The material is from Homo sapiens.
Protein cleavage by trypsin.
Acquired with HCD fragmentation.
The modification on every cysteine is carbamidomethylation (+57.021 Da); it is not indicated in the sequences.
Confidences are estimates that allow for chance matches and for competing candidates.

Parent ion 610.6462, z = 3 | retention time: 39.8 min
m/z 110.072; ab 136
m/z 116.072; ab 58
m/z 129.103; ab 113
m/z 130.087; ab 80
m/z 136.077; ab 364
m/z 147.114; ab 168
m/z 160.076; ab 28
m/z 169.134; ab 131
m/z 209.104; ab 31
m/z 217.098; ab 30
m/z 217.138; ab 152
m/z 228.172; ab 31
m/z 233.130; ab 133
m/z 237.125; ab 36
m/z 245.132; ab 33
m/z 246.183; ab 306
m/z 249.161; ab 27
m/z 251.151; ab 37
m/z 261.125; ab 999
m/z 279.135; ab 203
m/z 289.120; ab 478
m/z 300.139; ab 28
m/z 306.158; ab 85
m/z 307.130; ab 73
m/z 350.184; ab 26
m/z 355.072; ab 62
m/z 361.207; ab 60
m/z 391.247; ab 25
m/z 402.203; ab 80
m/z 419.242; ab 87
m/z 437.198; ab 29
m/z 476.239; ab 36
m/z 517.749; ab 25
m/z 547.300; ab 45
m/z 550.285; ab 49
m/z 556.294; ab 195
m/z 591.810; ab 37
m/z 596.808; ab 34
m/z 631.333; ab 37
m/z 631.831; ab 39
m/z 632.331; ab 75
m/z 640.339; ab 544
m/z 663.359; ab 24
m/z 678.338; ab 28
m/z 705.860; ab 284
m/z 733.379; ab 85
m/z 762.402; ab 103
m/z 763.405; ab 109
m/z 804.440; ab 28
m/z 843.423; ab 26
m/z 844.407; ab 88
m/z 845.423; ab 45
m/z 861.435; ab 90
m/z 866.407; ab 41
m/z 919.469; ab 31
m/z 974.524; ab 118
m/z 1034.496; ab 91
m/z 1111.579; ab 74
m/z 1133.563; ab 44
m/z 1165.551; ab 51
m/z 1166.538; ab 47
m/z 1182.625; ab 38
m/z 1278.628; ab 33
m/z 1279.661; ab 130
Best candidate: [Acetyl]-TYIMPAHLQTGVDDVK (confidence 0.99)
Modified residues: acetylation on the N-terminus; Mass error: +7.6 ppm; Intensity explained: 68%; Source protein: Phenylethanolamine N-methyltransferase (PNMT, P11086)
Marked peaks: immonium H = 110.07; a1 = 116.07; y1-18 = 129.10; y1-17 = 130.09; immonium Y = 136.08; y1 = 147.11; int AH = 209.10; int IM-28 = 217.14; y2-18 = 228.17; int IM = 245.13; y2 = 246.18; int HL = 251.15; a2 = 279.14; b2-18 = 289.12; int MPA = 300.14; int PAH = 306.16; b2 = 307.13; y3 = 361.21; b3-18 = 402.20; int PAHL = 419.24; int MPAH = 437.20; y4 = 476.24; int PAHLQ = 547.30; y10^2+ = 556.29; y11^2+ = 591.81; y12-18^2+ = 631.33; y12-17^2+ = 631.83; y6 = 632.33; y12^2+ = 640.34; y13^2+ = 705.86; y7 = 733.38; y14^2+ = 762.40; y8-18 = 843.42; y8-17 = 844.41; y8 = 861.44; y9 = 974.52; y10 = 1111.58; y11 = 1182.63; y12 = 1279.66